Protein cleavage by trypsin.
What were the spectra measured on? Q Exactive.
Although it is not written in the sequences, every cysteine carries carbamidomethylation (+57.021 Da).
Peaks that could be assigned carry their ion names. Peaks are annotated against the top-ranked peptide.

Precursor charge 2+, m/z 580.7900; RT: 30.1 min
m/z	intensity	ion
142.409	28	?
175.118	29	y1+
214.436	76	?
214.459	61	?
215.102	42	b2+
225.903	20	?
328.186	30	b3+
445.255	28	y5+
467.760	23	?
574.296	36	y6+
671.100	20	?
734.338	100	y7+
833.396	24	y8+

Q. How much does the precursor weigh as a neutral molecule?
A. 1159.565 Da. Working: subtract the proton mass 1.00728 from the m/z, then multiply by 2.

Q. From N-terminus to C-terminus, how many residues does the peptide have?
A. 11 residues.

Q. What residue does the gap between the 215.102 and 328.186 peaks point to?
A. Here the gap is 113.084, a match for leucine or isoleucine (L/I) with its residue mass of 113.084.

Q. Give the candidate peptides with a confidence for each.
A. VDLVCEGGGVR, firm, 99%